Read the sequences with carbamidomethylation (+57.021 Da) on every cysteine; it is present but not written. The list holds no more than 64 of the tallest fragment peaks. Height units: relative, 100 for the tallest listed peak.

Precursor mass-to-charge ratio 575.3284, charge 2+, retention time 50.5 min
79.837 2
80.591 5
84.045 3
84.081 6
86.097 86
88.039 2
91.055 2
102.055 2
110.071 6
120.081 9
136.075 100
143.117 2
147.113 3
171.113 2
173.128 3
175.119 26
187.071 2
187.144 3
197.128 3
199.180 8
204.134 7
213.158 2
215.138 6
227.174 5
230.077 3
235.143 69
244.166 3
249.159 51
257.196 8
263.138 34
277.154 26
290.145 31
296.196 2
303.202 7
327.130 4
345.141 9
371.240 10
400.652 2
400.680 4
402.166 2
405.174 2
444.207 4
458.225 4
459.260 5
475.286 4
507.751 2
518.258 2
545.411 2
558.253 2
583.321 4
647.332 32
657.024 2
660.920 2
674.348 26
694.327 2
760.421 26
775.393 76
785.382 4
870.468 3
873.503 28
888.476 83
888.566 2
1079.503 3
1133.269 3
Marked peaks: y1 +K = 147.113 | y2 +G = 204.134 | y3 +V = 303.202 | y5 +TA = 475.286 | y7 +GD = 647.332 | y8 +I = 760.421 | y9 +I = 873.503 | b2 +YI = 277.154 | a2 = 249.159 | internal IG-CO = 143.117 | internal IG = 171.113 | internal II-CO = 199.180 | internal II = 227.174 | internal GDTA = 345.141 | imm(K-NH3) = 84.081 | imm(L/I) = 86.097 | imm(D) = 88.039 | imm(Y) = 136.075
Suggested sequence: YIIIGDTAVGK
Estimated confidence: near certain, 99%
Share of listed intensity explained: 46%
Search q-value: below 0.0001
Probably mixed in: YVITVGIDDR, charge 2, m/z 575.81; its peaks: y1 = 175.119 | b2 = 263.138 | y2 = 290.145 | y3 = 405.174 | y4 = 518.258 | y6 = 674.348 | y7 = 775.393 | y8 = 888.476

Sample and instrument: Sample source (organism): Schistosoma mansoni. Sample details: material: esophageal fragment of adult worm; time: adult, 45 days after mouse infection. The digesting enzyme was trypsin. Run on Q Exactive HF.